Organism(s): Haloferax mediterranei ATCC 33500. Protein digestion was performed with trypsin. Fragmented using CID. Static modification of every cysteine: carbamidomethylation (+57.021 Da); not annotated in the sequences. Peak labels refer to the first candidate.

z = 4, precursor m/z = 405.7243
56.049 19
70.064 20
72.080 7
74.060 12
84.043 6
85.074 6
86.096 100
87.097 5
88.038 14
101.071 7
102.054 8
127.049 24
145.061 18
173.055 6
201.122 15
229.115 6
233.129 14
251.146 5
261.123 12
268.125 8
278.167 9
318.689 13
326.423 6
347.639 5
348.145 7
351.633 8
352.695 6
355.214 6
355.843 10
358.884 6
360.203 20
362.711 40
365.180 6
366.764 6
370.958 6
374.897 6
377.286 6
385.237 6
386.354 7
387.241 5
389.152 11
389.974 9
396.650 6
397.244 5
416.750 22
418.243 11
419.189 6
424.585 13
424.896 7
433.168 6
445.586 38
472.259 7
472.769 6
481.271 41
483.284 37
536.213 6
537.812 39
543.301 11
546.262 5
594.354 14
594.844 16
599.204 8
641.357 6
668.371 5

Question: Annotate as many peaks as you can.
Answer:
* 360.20 = y6++
* 416.75 = y7++
* 278.17 = y7+++
* 481.27 = y8++
* 537.81 = y9++
* 358.88 = y9+++
* 594.35 = y10++
* 445.59 = y11+++
* 483.28 = y12+++
* 362.71 = y12++++
* 173.06 = b2
* 433.17 = b4
* 546.26 = b5
* 472.26 = y8-H2O++
* 268.13 = b3-H2O
* 145.06 = a2
* 70.06 = imm P
* 86.10 = imm L/I
* 102.05 = imm E
* 87.10 = imm L/I isotope

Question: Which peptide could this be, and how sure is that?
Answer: GDIM[+15.9949]LLEIHRPGPR
Probability: 99%